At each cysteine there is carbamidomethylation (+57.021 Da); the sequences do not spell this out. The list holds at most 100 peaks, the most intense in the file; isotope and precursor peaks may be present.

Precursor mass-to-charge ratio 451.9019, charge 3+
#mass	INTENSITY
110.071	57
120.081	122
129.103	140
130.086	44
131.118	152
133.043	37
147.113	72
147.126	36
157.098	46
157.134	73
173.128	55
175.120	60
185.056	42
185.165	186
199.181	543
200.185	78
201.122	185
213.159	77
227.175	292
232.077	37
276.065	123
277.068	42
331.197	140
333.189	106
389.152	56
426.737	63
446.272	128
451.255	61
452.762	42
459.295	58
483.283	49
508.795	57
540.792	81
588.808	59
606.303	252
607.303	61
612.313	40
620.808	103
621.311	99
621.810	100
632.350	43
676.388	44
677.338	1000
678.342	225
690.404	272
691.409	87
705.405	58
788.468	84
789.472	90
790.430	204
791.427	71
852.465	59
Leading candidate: LCDLFM[Oxidation]VKPSK (99%)
Calculated monoisotopic mass: 1352.6832 Da
Precursor error: +0.5 ppm
Bond coverage: 8 of 10
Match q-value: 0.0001
Protein match: Protein polybromo-1 (PBRM1, Q86U86)
Protein positions: 542-552
Residues whose order the peaks leave open: M6-V7, P9-S10
Peaks accounted for: 120.081 Imm-F; 129.103 y(1)-H2O; 130.086 y(1)-NH3; 133.043 Imm-C(cam); 147.113 y(1); 157.098 y(3)-H2O++; 331.197 y(3); 389.152 b(3); 426.737 y(7)++; 459.295 y(4); 483.283 y(8)++; 508.795 y(9)-CH4SO++; 540.792 y(9)++; 588.808 y(10)-CH4SO++; 620.808 y(10)++; 621.311 y(10)++ 13C; 621.810 y(10)++ 13C2; 705.405 y(6); 788.468 y(7)-CH4SO; 852.465 y(7)

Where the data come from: Species of origin: Homo sapiens. The study asks how the deubiquitinase JOSD2 promotes non-small cell lung cancer growth, and it identifies LKB1 as a substrate whose kinase activity JOSD2 suppresses. Sample conditions: material: cell lysate affinity pull-down. Digestion enzyme: trypsin. Peptides were fragmented with HCD and the spectra were recorded on Q Exactive Plus.